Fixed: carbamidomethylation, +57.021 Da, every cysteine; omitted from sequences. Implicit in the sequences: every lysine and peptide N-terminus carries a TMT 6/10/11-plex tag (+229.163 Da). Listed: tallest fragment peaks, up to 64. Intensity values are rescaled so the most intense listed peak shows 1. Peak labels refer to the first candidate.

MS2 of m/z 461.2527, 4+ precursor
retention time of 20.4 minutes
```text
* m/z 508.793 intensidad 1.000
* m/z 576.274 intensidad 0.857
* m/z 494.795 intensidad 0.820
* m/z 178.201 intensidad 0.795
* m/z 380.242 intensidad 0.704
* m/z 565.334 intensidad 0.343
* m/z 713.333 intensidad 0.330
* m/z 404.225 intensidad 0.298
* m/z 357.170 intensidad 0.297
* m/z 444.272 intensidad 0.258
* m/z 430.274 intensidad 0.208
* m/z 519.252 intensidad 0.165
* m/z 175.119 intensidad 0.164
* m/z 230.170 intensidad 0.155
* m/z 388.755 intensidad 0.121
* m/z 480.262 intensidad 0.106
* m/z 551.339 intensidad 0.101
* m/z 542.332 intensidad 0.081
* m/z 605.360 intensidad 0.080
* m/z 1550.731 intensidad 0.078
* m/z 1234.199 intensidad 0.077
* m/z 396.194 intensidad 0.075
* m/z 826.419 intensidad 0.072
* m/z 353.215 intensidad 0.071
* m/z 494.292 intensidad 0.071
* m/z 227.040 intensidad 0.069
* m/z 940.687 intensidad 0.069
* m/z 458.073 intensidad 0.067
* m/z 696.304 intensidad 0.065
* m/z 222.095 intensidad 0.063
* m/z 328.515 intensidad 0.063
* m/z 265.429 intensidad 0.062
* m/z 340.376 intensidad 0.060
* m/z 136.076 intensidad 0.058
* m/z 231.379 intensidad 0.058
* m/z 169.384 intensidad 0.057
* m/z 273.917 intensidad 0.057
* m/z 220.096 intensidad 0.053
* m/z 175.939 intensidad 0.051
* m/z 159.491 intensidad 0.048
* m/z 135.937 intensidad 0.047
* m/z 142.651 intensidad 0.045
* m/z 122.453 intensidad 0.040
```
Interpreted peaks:
b5++ 508.793
y5+ 576.274
b3++ 380.242
b6++ 565.334
y6+ 713.333
y3+ 404.225
y6++ 357.170
b4++ 444.272
y4+ 519.252
y1+ 175.119
whole tag 230.170
b9+++ 480.262
y7+ 826.419
y6-NH3+ 696.304
Putative peptide: KGDQELHGDQTR (99%)
Modifications: only the fixed ones
Monoisotopic mass: 1840.9797 Da
Error: +1.1 ppm
Share of listed intensity explained: 58%
Bond coverage: 8 of 11
Source protein: Cell adhesion molecule 3 (Cadm3, Q99N28)

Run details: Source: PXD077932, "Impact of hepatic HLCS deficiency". organism=Mus musculus. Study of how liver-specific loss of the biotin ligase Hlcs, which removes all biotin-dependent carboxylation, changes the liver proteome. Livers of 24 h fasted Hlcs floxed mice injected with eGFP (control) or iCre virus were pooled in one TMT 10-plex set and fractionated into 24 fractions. Conditions of this sample: run type: fraction series; material: liver; genotype: Hlcs floxed; time: 24 h fasted; tmt mix: eGFP-injected control and iCre-injected Hlcs liver knockout; fraction: 15. The sample was digested using trypsin. Setup: Orbitrap Fusion Lumos, HCD.